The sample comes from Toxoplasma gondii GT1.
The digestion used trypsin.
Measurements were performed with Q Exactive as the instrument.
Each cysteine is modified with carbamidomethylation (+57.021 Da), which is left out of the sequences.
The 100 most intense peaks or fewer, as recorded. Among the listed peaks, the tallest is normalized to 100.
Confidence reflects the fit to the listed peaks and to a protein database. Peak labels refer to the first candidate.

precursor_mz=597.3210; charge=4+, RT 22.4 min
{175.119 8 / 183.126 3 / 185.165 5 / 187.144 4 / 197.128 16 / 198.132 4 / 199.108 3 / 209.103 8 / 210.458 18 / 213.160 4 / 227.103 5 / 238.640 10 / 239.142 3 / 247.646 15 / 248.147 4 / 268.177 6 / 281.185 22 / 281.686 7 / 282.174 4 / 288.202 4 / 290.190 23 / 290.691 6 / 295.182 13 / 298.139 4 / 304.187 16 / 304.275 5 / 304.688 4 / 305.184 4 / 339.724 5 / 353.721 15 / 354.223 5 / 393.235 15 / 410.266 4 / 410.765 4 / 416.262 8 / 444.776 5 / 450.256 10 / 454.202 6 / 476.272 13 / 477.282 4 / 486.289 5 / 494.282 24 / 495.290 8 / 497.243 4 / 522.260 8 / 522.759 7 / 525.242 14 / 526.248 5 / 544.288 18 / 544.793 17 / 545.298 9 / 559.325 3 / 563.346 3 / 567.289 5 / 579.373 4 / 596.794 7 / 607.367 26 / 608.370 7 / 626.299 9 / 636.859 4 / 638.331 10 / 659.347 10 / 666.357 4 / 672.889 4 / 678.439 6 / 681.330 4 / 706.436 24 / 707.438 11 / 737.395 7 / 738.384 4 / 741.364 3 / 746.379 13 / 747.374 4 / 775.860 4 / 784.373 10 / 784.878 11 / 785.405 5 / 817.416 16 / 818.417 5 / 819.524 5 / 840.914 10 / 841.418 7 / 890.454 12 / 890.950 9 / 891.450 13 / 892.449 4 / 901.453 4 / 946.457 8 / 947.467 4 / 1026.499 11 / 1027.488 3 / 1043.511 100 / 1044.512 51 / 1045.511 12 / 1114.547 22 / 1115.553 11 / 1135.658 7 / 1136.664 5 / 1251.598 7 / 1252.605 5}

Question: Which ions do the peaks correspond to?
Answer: y1 at 175.119, y2 at 288.202, y3 at 416.262, y5 at 659.347, y6 at 746.379, y7 at 817.416, y8 at 946.457, y9 at 1043.511, y9(2+) at 522.260, y10 at 1114.547, y11 at 1251.598, y14(2+) at 784.373, y15(2+) at 840.914, y16(2+) at 890.454, b3 at 393.235, b4 at 494.282, b4(2+) at 247.646, b5 at 607.367, b5(2+) at 304.187, b6 at 706.436, b6(2+) at 353.721, b7 at 819.524, b7(2+) at 410.266, b10 at 1135.658, b11(2+) at 636.859, y12-H2O(2+) at 681.330, y14-NH3(2+) at 775.860, b4-H2O at 476.272, b4-H2O(2+) at 238.640, b5-H2O(2+) at 295.182, b8-H2O(2+) at 444.776, b10-H2O(2+) at 559.325, a5 at 579.373, a6 at 678.439, int(IV-CO) at 185.165, int(PE-CO) at 199.108, int(HA) at 209.103, int(IV) at 213.160, int(PE) at 227.103, int(APE) at 298.139, int(STQH) at 454.202, b4-H2O(2+) M+1 at 239.142, b4(2+) M+1 at 248.147, b5(2+) M+1 at 304.688, b6(2+) M+1 at 354.223, b7(2+) M+1 at 410.765, b4 M+1 at 495.290, y9(2+) M+1 at 522.759, b5 M+1 at 608.370, b6 M+1 at 707.438, y14(2+) M+1 at 784.878, y7 M+1 at 818.417, y15(2+) M+1 at 841.418, y16(2+) M+1 at 890.950, y16(2+) M+2 at 891.450, y8 M+1 at 947.467, y9 M+1 at 1044.512, y9 M+2 at 1045.511, y10 M+1 at 1115.553, b10 M+1 at 1136.664, y11 M+1 at 1252.605

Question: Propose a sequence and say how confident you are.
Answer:
1. RVHTIVISTQHAPEASNEQLR, 99%

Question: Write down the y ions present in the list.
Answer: y1, y2, y3, y5, y6, y7, y8, y9, y10, y11, y14, y15 and y16.

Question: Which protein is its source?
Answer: S-adenosylmethionine synthase (TGGT1_240690, A0A125YNS1), residues 207 to 227.